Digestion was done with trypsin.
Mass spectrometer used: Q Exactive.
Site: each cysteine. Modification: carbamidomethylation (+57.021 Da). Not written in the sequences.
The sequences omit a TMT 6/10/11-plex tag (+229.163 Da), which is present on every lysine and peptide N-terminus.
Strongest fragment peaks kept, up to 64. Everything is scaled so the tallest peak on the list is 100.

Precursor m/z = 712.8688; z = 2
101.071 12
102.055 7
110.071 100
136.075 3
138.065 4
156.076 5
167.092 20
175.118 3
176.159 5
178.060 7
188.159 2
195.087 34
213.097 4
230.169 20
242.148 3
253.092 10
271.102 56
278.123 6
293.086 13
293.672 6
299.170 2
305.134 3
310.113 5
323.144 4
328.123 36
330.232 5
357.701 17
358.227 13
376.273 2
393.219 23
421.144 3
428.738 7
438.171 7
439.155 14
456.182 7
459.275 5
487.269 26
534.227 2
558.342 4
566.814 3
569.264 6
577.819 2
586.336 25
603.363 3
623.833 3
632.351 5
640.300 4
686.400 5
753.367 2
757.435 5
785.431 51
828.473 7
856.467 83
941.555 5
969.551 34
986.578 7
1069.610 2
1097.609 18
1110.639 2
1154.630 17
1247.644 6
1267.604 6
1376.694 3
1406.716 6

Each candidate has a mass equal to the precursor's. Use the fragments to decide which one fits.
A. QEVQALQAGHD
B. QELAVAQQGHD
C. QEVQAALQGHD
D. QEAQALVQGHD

Candidate C: QEVQAALQGHD.

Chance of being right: 99%
Peak annotations: 110.07 is immonium H | 856.47 is b6 | 271.10 is y2 | 785.43 is b5 | 328.12 is y3 | 195.09 is internal-GH | 969.55 is b7 | 487.27 is b2 | 586.34 is b3 | 230.17 is cleaved tag | 167.09 is internal-GH-28 | 1097.61 is b8 | 1154.63 is b9 | 439.16 is y4-17 | 358.23 is b1 | 101.07 is immonium Q | 253.09 is y2-18 | 456.18 is y4 | 828.47 is a6 | 438.17 is y4-18 | 102.06 is immonium E | 569.26 is y5 | 330.23 is a1 | 941.56 is a7 | 757.44 is a5 | 459.28 is a2 | 310.11 is y3-18 | 558.34 is a3 | 323.14 is internal-QGH | 640.30 is y6 | 242.15 is internal-LQ | 299.17 is internal-VQA | 1069.61 is a8